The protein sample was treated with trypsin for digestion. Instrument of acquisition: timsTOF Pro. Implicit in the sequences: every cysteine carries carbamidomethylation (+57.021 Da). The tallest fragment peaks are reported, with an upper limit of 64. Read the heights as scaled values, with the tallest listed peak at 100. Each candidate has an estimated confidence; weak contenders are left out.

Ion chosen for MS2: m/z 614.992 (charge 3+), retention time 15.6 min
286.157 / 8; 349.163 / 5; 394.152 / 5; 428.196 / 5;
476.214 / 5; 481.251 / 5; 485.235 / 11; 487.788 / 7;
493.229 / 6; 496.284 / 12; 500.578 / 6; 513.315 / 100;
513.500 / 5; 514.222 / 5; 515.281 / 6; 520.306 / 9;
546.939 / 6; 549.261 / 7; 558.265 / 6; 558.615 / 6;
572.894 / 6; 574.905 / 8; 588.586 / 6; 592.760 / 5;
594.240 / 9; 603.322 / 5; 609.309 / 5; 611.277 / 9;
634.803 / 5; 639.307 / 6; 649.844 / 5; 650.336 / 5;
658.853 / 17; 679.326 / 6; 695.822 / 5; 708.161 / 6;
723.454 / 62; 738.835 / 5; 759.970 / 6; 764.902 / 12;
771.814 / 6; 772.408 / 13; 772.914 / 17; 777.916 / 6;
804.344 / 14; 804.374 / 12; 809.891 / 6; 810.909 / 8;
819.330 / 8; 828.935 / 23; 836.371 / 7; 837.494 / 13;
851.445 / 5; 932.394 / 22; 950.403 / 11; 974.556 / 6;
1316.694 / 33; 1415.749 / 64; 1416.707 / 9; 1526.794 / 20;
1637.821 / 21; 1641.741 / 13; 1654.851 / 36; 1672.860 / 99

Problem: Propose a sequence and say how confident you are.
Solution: GIEQVNNNHNPIPIQR
Est. probability: 99%

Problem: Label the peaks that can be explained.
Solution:
  513.315 y4
  723.454 y6
  837.494 y7
  974.556 y8
  487.788 y8(2+)
  1316.694 y11
  658.853 y11(2+)
  1415.749 y12
  772.408 y13(2+)
  1672.860 y14
  496.284 y4-NH3
  650.336 y11-NH3(2+)
  1526.794 y13-NH3
  1654.851 y14-H2O
  609.309 precursor-NH3(3+)
  349.163 int(HNP)
  772.914 y13(2+)+i

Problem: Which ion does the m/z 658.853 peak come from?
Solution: m/z: 658.853 | Ion: y11(2+) | Description: the last 11 residues (NNNHNPIPIQR), charge 2+

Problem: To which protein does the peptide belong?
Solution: 60 kDa chaperonin, putative (PBANKA_1446800, A0A509AS38), residues 169 to 184.

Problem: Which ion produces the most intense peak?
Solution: m/z 513.315 is identified as y4, representing the last 4 residues (PIQR), charge 1+.

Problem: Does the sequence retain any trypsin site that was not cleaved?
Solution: Zero missed sites.